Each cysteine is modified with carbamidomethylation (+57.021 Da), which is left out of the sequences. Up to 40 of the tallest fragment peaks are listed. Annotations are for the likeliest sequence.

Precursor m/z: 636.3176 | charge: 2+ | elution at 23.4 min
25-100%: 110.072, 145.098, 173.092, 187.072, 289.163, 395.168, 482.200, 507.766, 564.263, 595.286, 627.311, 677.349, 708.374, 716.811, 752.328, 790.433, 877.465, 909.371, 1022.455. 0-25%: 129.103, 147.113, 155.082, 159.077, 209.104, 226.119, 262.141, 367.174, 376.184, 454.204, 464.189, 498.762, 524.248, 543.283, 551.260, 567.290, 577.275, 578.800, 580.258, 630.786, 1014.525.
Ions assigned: 877.465 = y8 | 507.766 = y9²⁺ | 110.072 = imm. H | 395.168 = b4 | 482.200 = b5 | 564.263 = y5 | 627.311 = parent-H2O²⁺ | 595.286 = b6 | 790.433 = y7 | 677.349 = y6 | 187.072 = b2 | 708.374 = b7 | 543.283 = y10²⁺ | 367.174 = a4 | 262.141 = y2 | 498.762 = y9-H2O²⁺ | 577.275 = b6-H2O | 1014.525 = y9 | 454.204 = a5 | 129.103 = y1-H2O | 464.189 = b5-H2O | 147.113 = y1 | 376.184 = y3 | 209.104 = int AH | 578.800 = y11²⁺ | 567.290 = a6 | 159.077 = a2
Likeliest peptide: N[Deamidated]AAHSLLSTNDK (0.99)
Modifications: deamidation on N1
Chemical formula: C52H86N16O21
Calculated mass: 1270.6153 Da
Matched intensity: 63%
Protein match: Serine/threonine-protein phosphatase 2A 55 kDa regulatory subunit B gamma isoform (PPP2R2C, Q9Y2T4)
Protein positions: 102-113
Species: Homo sapiens
Observed mass: 1270.621 Da

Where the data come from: Organism(s): Homo sapiens. The method of fragmentation was HCD.